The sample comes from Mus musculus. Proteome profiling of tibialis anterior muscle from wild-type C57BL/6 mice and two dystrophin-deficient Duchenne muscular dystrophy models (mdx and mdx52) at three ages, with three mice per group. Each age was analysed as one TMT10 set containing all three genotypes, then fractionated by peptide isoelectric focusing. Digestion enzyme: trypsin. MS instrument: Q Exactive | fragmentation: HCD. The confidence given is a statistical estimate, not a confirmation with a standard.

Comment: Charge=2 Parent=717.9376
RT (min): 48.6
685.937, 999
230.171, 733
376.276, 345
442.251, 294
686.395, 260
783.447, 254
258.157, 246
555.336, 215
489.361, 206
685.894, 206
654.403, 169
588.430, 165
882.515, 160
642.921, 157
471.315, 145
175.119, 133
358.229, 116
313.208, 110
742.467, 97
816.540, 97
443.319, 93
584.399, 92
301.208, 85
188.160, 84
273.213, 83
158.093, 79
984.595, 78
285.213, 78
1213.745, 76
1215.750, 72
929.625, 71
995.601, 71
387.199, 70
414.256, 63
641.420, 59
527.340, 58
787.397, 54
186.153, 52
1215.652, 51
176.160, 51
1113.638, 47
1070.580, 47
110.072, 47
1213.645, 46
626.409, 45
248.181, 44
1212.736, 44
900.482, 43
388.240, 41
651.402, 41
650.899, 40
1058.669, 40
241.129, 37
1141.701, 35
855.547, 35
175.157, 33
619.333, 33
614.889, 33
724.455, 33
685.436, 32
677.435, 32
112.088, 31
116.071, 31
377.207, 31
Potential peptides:
1) (+229.16)-M(+15.99)ELVEVLK(+229.16), 0.90
Matched intensity: 52%
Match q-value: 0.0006
Source protein: NADH dehydrogenase [ubiquinone] 1 alpha subcomplex subunit 12 (Ndufa12, Q7TMF3)
Taxon: Mus musculus
Precursor neutral mass: 1433.861 Da
Order not shown by the fragments: V4-E5
Ions assigned:
685.937, 999 "precursor-CH4SO^2+"
230.171, 733 "whole tag"
376.276, 345 "y1"
442.251, 294 "b2-CH4SO"
686.395, 260 "?"
783.447, 254 "b5-CH4SO"
258.157, 246 "?"
555.336, 215 "b3-CH4SO"
489.361, 206 "y2"
685.894, 206 "?"
654.403, 169 "b4-CH4SO"
588.430, 165 "y3"
882.515, 160 "b6-CH4SO"
642.921, 157 "?"
471.315, 145 "?"
175.119, 133 "?"
358.229, 116 "?"
313.208, 110 "?"
742.467, 97 "?"
816.540, 97 "y5"
443.319, 93 "?"
584.399, 92 "?"
301.208, 85 "?"
188.160, 84 "?"
273.213, 83 "?"
158.093, 79 "?"
984.595, 78 "?"
285.213, 78 "?"
1213.745, 76 "?"
1215.750, 72 "?"
929.625, 71 "y6"
995.601, 71 "b7-CH4SO"
387.199, 70 "?"
414.256, 63 "?"
641.420, 59 "?"
527.340, 58 "?"
787.397, 54 "?"
186.153, 52 "?"
1215.652, 51 "?"
176.160, 51 "?"
1113.638, 47 "?"
1070.580, 47 "?"
110.072, 47 "?"
1213.645, 46 "?"
626.409, 45 "?"
248.181, 44 "?"
1212.736, 44 "?"
900.482, 43 "?"
388.240, 41 "?"
651.402, 41 "?"
650.899, 40 "?"
1058.669, 40 "y7"
241.129, 37 "?"
1141.701, 35 "?"
855.547, 35 "?"
175.157, 33 "?"
619.333, 33 "b3"
614.889, 33 "?"
724.455, 33 "?"
685.436, 32 "?"
677.435, 32 "?"
112.088, 31 "?"
116.071, 31 "?"
377.207, 31 "b1"